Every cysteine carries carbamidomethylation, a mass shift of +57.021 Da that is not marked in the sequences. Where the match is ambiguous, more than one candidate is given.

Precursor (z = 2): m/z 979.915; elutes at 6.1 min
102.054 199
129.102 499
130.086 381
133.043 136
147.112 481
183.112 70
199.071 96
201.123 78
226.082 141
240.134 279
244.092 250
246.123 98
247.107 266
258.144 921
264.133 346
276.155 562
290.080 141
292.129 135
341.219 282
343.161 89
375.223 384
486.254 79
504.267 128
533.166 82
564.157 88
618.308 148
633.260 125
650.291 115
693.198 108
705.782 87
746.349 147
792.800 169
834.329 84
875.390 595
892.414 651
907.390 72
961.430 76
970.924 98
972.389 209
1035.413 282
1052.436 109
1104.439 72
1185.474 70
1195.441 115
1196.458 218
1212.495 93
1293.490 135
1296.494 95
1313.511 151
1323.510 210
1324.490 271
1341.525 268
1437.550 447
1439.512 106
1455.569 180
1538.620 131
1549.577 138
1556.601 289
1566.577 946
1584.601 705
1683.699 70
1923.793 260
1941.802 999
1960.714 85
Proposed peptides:
#1 QYSDRLECCENEVEK: 99%
PTMs: only the fixed ones
Share of listed intensity explained: 74%
Backbone bonds with an ion: 11 of 14
Precursor neutral mass: 1957.815 Da
Residues the ladder does not order: Q1-Y2, S3-R5
Assigned peaks: 102.054 imm. E, 129.102 y1-H2O, 130.086 y1-NH3, 133.043 imm. C(cam), 147.112 y1, 226.082 internal-EN-H2O, 244.092 internal-EN, 258.144 y2-H2O, 264.133 a2, 276.155 y2, 290.080 internal-EC, 292.129 b2, 343.161 internal-NEV, 375.223 y3, 486.254 y4-H2O, 504.267 y4, 533.166 internal-CENE, 564.157 internal-CCEN, 618.308 y5, 633.260 b5-NH3, 650.291 b5, 746.349 b6-NH3, 792.800 b12 2+, 875.390 b7-NH3, 892.414 b7, 907.390 y7, 970.924 precursor-H2O 2+, 1035.413 b8-NH3, 1052.436 b8, 1195.441 b9-NH3, 1196.458 y9, 1212.495 b9, 1323.510 b10-H2O, 1324.490 b10-NH3, 1341.525 b10, 1437.550 b11-H2O, 1455.569 b11, 1556.601 a12, 1566.577 b12-H2O, 1584.601 b12

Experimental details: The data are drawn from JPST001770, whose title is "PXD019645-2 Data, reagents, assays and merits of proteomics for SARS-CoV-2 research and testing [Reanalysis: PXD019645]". The sample was digested using trypsin. Spectrometer: Orbitrap Fusion Lumos.